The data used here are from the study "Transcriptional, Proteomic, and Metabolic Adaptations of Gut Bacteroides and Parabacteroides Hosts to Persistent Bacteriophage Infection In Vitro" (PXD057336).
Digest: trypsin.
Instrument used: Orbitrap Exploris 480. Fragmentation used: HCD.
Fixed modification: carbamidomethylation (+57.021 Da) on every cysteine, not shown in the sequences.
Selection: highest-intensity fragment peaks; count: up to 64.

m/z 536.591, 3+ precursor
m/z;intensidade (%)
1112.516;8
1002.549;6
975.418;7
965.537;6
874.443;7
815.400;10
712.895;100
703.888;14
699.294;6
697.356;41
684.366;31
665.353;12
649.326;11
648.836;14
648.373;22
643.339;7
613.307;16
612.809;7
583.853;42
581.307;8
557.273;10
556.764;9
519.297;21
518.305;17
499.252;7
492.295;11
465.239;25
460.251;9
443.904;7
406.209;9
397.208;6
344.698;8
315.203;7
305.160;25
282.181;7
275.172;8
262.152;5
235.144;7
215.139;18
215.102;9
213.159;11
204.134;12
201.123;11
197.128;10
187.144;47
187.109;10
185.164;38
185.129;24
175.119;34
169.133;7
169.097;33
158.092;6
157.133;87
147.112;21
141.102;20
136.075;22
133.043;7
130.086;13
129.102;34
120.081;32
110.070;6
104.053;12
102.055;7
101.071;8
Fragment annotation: 104.053: imm(M), 110.070: imm(H), 120.081: imm(F), 129.102: y1-H2O, 130.086: y1-NH3, 133.043: imm(C(cam)), 147.112: y1, 187.109: a2, 215.102: b2, 684.366: y6, 815.400: y7
Likeliest peptide: VDLTGFCMPTTHTK (prob. 90%)
Mods: only the fixed ones; Explained intensity: 16%; Precursor neutral mass: 1606.751 Da; Order taken from the database: V1-D2, L3-C7, P9-T13